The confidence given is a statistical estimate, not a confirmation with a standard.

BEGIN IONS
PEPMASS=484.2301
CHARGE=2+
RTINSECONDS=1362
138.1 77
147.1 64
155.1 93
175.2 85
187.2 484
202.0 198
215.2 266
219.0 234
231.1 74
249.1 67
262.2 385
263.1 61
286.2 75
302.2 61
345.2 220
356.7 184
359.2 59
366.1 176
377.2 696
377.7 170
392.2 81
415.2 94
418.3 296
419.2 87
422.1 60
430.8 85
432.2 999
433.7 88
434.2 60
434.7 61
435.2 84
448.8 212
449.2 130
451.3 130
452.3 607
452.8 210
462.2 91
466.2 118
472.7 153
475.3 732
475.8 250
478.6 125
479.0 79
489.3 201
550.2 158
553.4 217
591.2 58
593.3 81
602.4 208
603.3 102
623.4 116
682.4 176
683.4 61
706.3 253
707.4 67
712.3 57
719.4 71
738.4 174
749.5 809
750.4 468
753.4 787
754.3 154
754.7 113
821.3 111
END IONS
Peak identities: 147.1 y1 +K; 262.2 y2 +D; 418.3 y4 +GV; 489.3 y5 +A; 602.4 y6 +L; 749.5 y7 +M(+15.99); 448.8 y8(2+) +M(+15.99); 219.0 b2 +AM(+15.99); 366.1 b3 +M(+15.99); 550.2 b5 +LA; 706.3 b7 +GV; 821.3 b8 +D; 451.3 a4; 475.3 p-H2O(2+); 419.2 y4+i; 603.3 y6+i; 707.4 b7+i; 750.4 y7+i
Leading candidate: AM(+15.99)M(+15.99)LAGVDK 0.99
Modifications: oxidation on M2 and oxidation on M3; Formula: C39H70N10O14S2; Calculated monoisotopic mass: 966.4514 Da; Share of listed intensity explained: 36%; Bond coverage: 7 of 8; Protein's organism: Prymnesium parvum; Stretches of unproven order: G6-V7

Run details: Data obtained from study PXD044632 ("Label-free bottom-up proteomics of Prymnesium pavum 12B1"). The biological material was derived from Prymnesium parvum. Conditions of this sample: strain: 12B1; material: lyophilized cell pellet; extract: tryptic peptides (urea/SDS lysate). Digested with trypsin. Instrument: Orbitrap Fusion (fragmentation by CID). Expect fragment mass errors of up to 0.5 m/z.